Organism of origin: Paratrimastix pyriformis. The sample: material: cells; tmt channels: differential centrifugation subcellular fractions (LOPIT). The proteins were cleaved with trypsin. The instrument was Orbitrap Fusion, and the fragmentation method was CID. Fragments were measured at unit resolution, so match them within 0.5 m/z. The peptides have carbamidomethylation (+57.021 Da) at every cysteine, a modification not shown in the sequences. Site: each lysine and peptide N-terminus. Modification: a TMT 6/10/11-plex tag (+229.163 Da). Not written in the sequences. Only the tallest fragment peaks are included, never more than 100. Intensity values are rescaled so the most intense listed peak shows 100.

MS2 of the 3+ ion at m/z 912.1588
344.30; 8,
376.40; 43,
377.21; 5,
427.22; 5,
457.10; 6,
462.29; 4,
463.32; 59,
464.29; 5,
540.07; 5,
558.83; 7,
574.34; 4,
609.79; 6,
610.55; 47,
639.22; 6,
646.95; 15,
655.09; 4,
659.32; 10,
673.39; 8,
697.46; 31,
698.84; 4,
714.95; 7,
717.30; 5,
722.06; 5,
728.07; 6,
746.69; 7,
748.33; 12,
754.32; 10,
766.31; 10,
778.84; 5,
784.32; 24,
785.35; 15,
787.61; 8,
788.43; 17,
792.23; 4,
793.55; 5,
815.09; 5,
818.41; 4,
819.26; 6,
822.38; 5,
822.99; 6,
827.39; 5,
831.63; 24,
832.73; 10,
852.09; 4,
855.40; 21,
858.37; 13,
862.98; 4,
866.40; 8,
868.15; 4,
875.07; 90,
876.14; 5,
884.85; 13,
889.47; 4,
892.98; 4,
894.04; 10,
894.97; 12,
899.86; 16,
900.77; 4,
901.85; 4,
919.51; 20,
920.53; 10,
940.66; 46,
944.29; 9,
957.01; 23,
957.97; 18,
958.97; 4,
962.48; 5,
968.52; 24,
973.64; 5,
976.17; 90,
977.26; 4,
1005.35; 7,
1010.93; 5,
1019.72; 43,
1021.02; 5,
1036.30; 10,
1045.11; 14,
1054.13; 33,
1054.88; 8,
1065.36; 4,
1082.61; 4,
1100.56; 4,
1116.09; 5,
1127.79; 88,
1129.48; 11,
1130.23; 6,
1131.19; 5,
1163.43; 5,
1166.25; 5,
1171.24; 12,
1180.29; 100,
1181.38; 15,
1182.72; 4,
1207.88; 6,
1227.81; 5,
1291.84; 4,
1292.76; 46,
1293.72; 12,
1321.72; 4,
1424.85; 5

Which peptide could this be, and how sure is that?
TCPSIMPLYPYTIIASSFSK
Assignment confidence: very high, 99%
Other candidates: -

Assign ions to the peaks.
ion	m/z
b19^2	1180.29
b15^2	976.17
b13-H2O^2	875.07
b18-H2O^2	1127.79
y2	463.32
y3	610.55
b14^2	940.66
b9	1292.76
b16^2	1019.72
y1	376.40
b17-H2O^2	1054.13
y4	697.46
y5	784.32
y7	968.52
y6	855.40
b6	919.51
b5	788.43
y5 M+1	785.35
b9^2	646.95
b9 M+1	1293.72
b19-H2O^2	1171.24
b8	1129.48
b6 M+1	920.53
y10^2	673.39
y2 M+1	464.29
y1 M+1	377.21
y11^2	722.06
y9	1182.72